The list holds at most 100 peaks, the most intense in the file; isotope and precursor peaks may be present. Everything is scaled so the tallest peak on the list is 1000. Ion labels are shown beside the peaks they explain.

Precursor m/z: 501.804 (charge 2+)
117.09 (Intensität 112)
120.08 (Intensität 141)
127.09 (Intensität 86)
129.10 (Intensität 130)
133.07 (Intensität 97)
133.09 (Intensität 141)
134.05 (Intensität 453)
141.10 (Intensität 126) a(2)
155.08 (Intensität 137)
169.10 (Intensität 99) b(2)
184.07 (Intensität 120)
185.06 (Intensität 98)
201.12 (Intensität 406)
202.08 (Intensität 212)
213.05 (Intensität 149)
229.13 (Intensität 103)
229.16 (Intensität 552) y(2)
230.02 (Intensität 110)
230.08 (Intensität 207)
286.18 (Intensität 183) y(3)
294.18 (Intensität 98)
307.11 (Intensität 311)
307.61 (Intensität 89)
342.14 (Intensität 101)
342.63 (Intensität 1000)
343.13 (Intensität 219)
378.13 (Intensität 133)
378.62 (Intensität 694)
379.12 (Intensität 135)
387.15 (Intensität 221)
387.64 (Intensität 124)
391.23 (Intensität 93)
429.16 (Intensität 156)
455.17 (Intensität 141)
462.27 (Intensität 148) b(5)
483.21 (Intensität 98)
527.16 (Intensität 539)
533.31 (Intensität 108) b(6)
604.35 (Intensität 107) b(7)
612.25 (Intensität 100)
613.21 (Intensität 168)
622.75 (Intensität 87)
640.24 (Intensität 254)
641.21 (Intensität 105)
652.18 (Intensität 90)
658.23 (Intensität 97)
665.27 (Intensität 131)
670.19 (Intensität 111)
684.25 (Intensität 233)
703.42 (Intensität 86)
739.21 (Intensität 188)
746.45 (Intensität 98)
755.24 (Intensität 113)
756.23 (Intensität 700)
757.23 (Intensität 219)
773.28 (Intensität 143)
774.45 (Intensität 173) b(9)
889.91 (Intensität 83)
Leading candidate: APPPVAALGPL [fairly confident, 85%]; else other [doubtful, 15%]
Formula: C48H79N11O12
Explained intensity: 13%
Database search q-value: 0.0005
Precursor neutral mass: 1001.593 Da
Specificity: one end was not made by the enzyme

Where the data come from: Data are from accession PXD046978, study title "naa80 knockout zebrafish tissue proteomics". The biological material was derived from Danio rerio. The sample: material: gut; genotype: wild type. The digestion used trypsin. Acquisition: HCD on Orbitrap Exploris 480.